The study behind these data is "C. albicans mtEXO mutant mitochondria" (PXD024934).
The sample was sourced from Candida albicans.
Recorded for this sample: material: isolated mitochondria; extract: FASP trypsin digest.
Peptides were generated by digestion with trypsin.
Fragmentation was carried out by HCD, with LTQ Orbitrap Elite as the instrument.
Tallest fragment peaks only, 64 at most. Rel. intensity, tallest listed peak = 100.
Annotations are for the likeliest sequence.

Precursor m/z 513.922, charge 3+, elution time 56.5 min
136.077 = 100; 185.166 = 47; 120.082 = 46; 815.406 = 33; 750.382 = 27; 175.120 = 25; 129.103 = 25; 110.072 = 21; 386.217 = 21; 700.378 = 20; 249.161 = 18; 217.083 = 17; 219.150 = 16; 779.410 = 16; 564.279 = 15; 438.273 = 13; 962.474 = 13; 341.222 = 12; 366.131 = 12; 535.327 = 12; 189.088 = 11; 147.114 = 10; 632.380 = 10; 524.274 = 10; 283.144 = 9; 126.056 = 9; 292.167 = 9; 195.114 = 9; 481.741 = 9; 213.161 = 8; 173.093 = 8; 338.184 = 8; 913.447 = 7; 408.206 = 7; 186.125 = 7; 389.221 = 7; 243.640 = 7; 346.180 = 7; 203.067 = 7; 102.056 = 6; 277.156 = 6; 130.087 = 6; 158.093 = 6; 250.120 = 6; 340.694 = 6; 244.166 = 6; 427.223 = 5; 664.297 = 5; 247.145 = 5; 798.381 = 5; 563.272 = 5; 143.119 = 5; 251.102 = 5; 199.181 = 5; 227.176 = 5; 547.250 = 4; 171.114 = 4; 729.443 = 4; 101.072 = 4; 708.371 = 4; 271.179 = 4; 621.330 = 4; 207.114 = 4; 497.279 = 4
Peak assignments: 175.120 [y1+ +R]; 386.217 [y3+ +PN]; 700.378 [y6+ +GKE]; 815.406 [y7+ +N(deam)]; 408.206 [y7++]; 962.474 [y8+ +F]; 481.741 [y8++]; 563.272 [y9++ +Y]; 664.297 [y11++ +SD]; 213.161 [b2+ +LV]; 158.093 [y1-NH3+]; 798.381 [y7-NH3+]; 185.166 [a2+]; 186.125 [internal-GK]; 203.067 [internal-SD]; 366.131 [internal-SDY]; 102.056 [imm. E]; 120.082 [imm. F]; 136.077 [imm. Y]
Proposed peptide: LVSDYFN(deam)GKEPNR
Estimated confidence: 0.99
Close rivals: n/a
Chemical formula: C68H102N18O23
Calculated mass: 1538.7365 Da
Bond coverage: 7 of 12
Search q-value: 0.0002
From protein: Heat shock protein SSA2 (SSA2, P46587)